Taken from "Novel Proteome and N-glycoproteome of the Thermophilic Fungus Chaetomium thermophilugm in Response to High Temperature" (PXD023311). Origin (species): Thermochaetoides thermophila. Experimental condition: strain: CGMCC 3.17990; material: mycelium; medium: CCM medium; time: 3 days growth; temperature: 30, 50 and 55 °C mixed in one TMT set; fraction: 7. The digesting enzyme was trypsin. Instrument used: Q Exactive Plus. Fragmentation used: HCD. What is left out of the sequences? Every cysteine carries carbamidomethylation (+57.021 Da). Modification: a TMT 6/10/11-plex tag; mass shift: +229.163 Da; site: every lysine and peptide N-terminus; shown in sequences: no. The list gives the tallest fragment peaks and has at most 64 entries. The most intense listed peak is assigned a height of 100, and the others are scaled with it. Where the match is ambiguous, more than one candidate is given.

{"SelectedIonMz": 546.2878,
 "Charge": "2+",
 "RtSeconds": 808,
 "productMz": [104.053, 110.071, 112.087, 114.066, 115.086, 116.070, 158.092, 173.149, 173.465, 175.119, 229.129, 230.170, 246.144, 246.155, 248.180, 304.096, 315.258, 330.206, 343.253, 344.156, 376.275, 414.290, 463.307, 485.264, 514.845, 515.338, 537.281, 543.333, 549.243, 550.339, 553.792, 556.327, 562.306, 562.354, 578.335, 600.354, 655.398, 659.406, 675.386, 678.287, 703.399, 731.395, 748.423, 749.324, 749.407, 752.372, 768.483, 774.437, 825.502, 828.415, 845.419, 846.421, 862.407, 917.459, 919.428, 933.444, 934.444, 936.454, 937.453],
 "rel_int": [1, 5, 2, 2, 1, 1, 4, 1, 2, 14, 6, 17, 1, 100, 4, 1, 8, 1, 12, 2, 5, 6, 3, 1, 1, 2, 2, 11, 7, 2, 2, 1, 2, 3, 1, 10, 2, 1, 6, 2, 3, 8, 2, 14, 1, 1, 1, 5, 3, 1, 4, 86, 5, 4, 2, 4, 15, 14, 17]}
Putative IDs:
1. IAEGMDAR, probability 99%
Chemical formula: C42[13C]4H79N12[15N]O15S
Backbone bonds with an ion: 7 of 7
Source protein: 37S ribosomal protein S35, mitochondrial (CTHT_0011390, G0S0V6)
Protein positions: 268-275
Taxon: Chaetomium thermophilum
Annotated peaks:
104.053	M immonium
112.087	R-NH3 immonium
158.092	y1-NH3
175.119	y1
229.129	y2-NH3
230.170	intact tag
246.155	y2
304.096	GMD internal
315.258	a1
343.253	b1
344.156	y3-NH3
414.290	b2
515.338	a3
537.281	prec-H2O++
543.333	b3
549.243	y5
600.354	b4
678.287	y6
703.399	a5
731.395	b5
749.324	y7
828.415	b6-H2O
846.421	b6
917.459	b7